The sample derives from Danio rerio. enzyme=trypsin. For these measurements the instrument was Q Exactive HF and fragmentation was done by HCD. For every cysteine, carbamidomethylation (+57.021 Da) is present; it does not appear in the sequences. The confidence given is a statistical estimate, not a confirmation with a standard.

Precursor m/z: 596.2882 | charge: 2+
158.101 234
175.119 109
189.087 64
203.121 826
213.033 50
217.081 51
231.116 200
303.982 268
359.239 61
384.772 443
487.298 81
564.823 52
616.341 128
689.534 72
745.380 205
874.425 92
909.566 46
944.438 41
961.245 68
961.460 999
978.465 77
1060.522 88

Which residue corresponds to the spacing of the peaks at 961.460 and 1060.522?
The residue mass of valine (V) is 99.068, which matches the gap of 99.062.

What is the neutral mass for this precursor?
M = (m/z − 1.00728) × 2 = 1190.562 Da.

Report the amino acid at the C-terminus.
Arginine (R)

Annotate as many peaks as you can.
m/z 175.12: y1
m/z 359.24: y3
m/z 487.30: y4
m/z 616.34: y5
m/z 745.38: y6
m/z 874.43: y7
m/z 961.46: y8
m/z 1060.52: y9
m/z 231.12: b2
m/z 944.44: y8-17
m/z 203.12: a2
m/z 189.09: internal-SE-28
m/z 217.08: internal-SE

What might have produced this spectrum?
MVSEEEQALR
Probability: 0.99